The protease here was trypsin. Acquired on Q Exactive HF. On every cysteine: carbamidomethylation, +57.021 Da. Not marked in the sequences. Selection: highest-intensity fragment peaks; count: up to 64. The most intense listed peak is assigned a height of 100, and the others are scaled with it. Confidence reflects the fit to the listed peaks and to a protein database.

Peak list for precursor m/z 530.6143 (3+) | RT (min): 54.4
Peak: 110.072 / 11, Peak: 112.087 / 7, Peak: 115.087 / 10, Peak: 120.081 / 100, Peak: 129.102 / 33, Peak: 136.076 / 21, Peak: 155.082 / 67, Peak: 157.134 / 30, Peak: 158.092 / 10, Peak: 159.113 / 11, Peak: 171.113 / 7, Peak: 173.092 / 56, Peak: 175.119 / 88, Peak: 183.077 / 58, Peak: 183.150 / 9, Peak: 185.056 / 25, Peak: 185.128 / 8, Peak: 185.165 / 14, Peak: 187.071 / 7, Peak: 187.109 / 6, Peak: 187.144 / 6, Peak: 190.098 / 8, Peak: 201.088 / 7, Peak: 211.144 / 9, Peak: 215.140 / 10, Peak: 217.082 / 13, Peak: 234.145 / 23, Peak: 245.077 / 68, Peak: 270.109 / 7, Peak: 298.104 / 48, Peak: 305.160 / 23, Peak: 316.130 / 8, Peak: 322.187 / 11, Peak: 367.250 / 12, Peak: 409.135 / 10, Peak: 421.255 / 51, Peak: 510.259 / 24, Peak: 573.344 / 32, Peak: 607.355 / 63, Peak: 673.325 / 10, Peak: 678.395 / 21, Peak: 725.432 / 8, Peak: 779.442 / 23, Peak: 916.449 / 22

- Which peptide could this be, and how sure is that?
  1. EADEPLRTASVVFR - 99%

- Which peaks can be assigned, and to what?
  y1 175.12 | y2 322.19 | y3 421.26 | y5 607.36 | y6 678.40 | y7 779.44 | y10^2 573.34 | b2 201.09 | y1-NH3 158.09 | y2-NH3 305.16 | b2-H2O 183.08 | b3-H2O 298.10 | a2 173.09 | int SV-CO 159.11 | int PL-CO 183.15 | int AD 187.07 | int SV 187.11 | int PL 211.14 | int DE-CO 217.08 | int DE 245.08 | immonium R-NH3 112.09 | immonium F 120.08

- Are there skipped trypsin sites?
  Yes; the enzyme missed 1, after R7.

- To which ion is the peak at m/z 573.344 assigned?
  At m/z 573.344 the ion is y10^2, which denotes the last 10 residues (PLRTASVVFR), charge 2+.

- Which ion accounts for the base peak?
  Peak m/z 120.081 -> immonium F: the immonium ion of phenylalanine.